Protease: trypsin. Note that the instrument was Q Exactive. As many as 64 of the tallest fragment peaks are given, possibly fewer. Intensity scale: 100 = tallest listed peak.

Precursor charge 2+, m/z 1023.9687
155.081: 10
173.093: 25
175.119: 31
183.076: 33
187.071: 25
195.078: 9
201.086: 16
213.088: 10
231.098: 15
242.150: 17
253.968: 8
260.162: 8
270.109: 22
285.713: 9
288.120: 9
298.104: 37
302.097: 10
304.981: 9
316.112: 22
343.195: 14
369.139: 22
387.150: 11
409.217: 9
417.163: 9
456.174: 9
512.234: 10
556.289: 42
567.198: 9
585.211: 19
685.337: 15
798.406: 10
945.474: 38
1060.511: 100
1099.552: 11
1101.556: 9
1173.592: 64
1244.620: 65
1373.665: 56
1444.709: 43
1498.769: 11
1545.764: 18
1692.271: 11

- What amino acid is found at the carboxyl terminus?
  R = arginine.

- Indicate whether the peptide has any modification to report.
  No reportable modification.

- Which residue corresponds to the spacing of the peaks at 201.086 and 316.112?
  That is a gap of 115.026, so it matches aspartate (D) (residue mass 115.027).

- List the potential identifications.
  1. EADADTAEAIDFLEFYAR | confident

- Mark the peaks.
  1060.511 is y8+; 1244.620 is y10+; 1173.592 is y9+; 1373.665 is y11+; 1444.709 is y12+; 556.289 is y4+; 945.474 is y7+; 298.104 is b3-H2O+; 183.076 is b2-H2O+; 175.119 is y1+; 173.093 is a2+; 187.071 is internal AD; 369.139 is b4-H2O+; 316.112 is b3+; 585.211 is b6-H2O+; 1545.764 is y13+; 201.086 is b2+; 685.337 is y5+; 387.150 is b4+; 302.097 is internal DAD; 798.406 is y6+; 409.217 is y3+; 417.163 is internal DTAE; 288.120 is a3+